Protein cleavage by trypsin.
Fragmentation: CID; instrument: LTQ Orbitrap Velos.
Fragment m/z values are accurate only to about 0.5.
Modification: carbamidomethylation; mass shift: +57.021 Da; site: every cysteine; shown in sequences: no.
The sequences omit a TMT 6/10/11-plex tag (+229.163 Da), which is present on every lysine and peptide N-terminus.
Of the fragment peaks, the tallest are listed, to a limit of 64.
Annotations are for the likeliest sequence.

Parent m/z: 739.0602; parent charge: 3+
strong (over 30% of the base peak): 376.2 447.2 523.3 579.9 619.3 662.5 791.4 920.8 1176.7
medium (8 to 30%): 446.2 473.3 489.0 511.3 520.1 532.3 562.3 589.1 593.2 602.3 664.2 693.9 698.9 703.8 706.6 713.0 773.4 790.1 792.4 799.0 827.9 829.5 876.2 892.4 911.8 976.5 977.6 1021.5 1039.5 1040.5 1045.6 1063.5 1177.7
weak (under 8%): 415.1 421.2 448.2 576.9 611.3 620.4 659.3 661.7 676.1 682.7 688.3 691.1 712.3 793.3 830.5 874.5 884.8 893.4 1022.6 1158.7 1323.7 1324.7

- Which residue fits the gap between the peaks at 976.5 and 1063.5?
  The residue mass of serine (S) is 87.0, which matches the gap of 87.0.

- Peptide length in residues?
  Residue count: 18.

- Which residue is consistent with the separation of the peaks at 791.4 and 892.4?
  The separation is 101.0, consistent with threonine (T) at residue mass 101.0.

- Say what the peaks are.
  - y1 +K, 376.2
- y2 +A, 447.2
- y3 +D, 562.3
- y4 +G, 619.3
- y6 +GD, 791.4
- y7 +T, 892.4
- y8 +F, 1039.5
- y9(2+) +I, 576.9
- y11(2+) +FS, 693.9
- b3 +SGV, 473.3
- b4 +E, 602.3
- b5 +G, 659.3
- b7 +GL, 829.5
- b8 +F, 976.5
- b9 +S, 1063.5
- b9(2+), 532.3
- b10 +I, 1176.7
- b10(2+), 589.1
- b11 +F, 1323.7
- b11(2+), 662.5
- b12(2+) +T, 713.0
- b15(2+) +GDG, 827.9
- b16(2+) +D, 884.8
- b17(2+) +A, 920.8
- y6-18, 773.4
- y8-18, 1021.5
- y10-18(2+), 611.3
- b9-18, 1045.6
- b9-18(2+), 523.3
- b10-18, 1158.7
- b10-18(2+), 579.9
- b12-18(2+), 703.8
- b14-18(2+), 790.1
- y2 13C, 448.2
- y6 13C, 792.4
- b7 13C, 830.5
- y7 13C, 893.4
- b8 13C, 977.6
- y8-18 13C, 1022.6
- y8 13C, 1040.5
- b10 13C, 1177.7
- b11 13C, 1324.7

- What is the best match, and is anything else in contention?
  SGVEGGLFSIFTGDGDAK, probability 0.99

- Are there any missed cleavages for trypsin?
  Missed sites: 0.

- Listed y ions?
  y1, y2, y3, y4, y6, y7, y8, y9 and y11.

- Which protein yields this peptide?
  DUF1279 domain-containing protein (PECAL_1P08150, A0A8J2S4Y9), residues 59 to 76.

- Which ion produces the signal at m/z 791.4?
  m/z 791.4 is due to y6, that is, the last 6 residues (GDGDAK), charge 1+.